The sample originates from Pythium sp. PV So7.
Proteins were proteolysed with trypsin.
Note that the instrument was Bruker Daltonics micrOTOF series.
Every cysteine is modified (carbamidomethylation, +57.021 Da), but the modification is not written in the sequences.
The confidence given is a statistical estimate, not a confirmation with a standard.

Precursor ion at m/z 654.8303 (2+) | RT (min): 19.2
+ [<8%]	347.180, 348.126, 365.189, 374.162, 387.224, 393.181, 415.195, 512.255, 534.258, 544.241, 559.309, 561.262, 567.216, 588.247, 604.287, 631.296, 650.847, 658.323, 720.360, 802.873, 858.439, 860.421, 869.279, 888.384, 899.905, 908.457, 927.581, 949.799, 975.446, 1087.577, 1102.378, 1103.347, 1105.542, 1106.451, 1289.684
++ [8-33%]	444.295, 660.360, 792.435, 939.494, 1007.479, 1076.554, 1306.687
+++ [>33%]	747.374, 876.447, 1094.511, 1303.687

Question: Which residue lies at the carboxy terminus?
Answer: R (arginine).

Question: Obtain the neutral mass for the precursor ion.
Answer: Result 1307.646 Da; calc: (m/z − 1.00728) × 2.

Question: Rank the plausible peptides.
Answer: TISMESTDGLVR (0.99)

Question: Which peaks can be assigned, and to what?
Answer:
| m/z | ion |
|---|---|
| 415.195 | b4-H2O |
| 444.295 | y4 |
| 544.241 | b5-H2O |
| 559.309 | y5 |
| 660.360 | y6 |
| 858.439 | y8-H2O |
| 876.447 | y8 |
| 1007.479 | y9 |
| 1094.511 | y10 |

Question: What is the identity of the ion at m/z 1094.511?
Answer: That peak, m/z 1094.511, is y10: the last 10 residues (SMESTDGLVR), charge 1+.

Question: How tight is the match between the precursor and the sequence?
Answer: The calculated m/z comes out at 654.8268, for an error of +5.3 ppm.

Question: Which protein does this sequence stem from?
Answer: ATP synthase subunit beta (Poli38472_009869, A0A8K1CF99, Pythium oligandrum), residues 76 to 87; number of other genes with the same peptide: 1.

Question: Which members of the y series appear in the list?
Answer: y4, y5, y6, y8, y9 and y10.